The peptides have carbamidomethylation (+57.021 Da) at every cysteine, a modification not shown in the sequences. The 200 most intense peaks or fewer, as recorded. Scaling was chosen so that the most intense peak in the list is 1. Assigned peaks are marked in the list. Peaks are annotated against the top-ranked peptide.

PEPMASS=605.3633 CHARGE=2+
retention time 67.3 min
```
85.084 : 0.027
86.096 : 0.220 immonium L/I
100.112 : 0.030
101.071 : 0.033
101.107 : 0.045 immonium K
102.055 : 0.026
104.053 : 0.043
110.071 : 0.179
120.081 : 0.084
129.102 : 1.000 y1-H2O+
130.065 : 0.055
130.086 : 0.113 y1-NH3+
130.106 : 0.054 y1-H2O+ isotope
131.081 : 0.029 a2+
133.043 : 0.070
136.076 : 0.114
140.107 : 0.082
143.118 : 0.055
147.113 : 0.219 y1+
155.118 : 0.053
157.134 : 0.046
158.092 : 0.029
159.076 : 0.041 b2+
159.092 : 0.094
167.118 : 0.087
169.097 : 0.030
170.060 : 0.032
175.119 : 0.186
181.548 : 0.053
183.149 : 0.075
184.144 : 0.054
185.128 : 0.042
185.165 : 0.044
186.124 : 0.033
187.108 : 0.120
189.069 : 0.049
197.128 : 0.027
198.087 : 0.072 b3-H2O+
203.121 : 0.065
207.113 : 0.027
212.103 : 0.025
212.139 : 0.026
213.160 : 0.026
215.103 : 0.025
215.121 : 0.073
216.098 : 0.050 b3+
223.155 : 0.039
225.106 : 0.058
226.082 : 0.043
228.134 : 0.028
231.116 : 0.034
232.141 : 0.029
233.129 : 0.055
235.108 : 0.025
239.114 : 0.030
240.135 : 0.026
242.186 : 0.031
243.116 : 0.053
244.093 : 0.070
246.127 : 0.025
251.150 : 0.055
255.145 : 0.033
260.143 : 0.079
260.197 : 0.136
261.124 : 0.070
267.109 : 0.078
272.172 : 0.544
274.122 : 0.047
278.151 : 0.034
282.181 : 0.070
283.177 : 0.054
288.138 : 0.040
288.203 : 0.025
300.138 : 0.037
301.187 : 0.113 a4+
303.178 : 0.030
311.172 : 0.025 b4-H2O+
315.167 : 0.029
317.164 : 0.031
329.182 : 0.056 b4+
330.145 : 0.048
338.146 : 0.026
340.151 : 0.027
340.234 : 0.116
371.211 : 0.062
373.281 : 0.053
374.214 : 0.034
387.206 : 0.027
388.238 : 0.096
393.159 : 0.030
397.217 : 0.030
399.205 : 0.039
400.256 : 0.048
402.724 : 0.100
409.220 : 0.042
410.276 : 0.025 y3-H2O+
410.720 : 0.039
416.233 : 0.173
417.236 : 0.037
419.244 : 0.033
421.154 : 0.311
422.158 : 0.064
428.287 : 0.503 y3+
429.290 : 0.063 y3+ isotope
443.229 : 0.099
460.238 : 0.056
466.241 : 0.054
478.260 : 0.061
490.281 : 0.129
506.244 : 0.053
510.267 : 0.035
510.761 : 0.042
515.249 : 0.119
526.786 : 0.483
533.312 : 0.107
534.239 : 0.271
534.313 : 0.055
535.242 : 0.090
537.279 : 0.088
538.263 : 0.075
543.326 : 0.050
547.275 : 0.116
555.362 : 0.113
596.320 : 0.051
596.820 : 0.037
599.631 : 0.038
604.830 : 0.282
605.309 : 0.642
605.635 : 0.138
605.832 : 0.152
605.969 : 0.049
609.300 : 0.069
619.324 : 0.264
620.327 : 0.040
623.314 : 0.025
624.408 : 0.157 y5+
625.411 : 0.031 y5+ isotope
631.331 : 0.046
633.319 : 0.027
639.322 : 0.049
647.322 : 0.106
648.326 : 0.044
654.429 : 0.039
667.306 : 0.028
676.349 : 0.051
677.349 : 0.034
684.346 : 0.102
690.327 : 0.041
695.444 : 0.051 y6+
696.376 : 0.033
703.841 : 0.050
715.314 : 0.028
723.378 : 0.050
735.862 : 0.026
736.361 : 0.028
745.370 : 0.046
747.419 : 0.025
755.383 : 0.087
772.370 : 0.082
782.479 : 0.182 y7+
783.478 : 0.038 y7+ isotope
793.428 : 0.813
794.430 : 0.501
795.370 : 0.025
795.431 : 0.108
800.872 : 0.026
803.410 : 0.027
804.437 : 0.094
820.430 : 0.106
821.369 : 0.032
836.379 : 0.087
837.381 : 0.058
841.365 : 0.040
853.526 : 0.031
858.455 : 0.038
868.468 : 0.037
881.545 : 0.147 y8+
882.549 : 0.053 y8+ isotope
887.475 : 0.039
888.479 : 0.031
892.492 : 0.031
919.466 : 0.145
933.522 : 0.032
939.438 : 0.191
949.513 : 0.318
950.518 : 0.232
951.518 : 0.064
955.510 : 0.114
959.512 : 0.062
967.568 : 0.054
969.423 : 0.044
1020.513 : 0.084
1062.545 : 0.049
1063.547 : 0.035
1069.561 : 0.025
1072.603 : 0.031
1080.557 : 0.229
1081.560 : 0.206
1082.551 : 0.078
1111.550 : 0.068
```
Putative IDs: {"GTGIVSAPVPK(prop)K": "40%"}
Precursor neutral mass: 1208.712 Da

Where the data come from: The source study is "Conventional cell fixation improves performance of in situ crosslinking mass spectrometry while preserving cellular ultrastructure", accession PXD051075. Organisms in this study: Escherichia coli and Homo sapiens. Conditions of this sample: strain: A549; material: cells; treatment: no fixation; dose: 1 mM labeling reagent; time: 30 min labeling; medium: Ham's F-12K with 10% FBS. The protein sample was treated with trypsin for digestion. Instrument: Orbitrap Eclipse; fragmentation: HCD.